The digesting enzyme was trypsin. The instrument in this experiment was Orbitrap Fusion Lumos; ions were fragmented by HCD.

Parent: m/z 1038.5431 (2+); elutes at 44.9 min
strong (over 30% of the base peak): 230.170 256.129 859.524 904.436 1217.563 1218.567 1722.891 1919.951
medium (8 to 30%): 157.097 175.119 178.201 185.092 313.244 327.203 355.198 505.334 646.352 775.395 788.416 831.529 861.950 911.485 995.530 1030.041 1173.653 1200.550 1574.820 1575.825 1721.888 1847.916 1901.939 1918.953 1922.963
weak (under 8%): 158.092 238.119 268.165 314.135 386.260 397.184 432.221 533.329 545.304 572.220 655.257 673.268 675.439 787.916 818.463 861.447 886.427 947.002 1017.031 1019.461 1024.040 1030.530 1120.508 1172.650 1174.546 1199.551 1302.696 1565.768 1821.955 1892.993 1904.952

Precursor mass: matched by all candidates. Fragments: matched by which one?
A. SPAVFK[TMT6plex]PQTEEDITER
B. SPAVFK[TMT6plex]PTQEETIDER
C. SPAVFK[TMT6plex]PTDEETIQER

Answer: C (SPAVFK[TMT6plex]PTDEETIQER). In terms of matched b and y ions, the counts are 12 for A, 13 for B and 18 for C.

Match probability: 0.99
Peak annotations:
157.10 → a2
158.09 → y1-17
175.12 → y1
185.09 → b2
230.17 → cleaved tag
238.12 → b3-18
256.13 → b3
268.17 → int(PAV)
314.14 → int(PTD)
327.20 → a4
355.20 → b4
432.22 → y3
505.33 → int(FK[TMT6plex])
545.30 → y4
572.22 → int(PTDEE)
646.35 → y5
673.27 → int(PTDEET)
675.44 → int(AVFK[TMT6plex])
775.40 → y6
787.92 → y11^2
831.53 → a6
859.52 → b6
861.45 → y12^2
886.43 → y7-18
904.44 → y7
1019.46 → y8
1120.51 → y9
1172.65 → b9
1199.55 → y10-18
1217.56 → y10
1218.57 → y10+i
1574.82 → y11
1721.89 → y12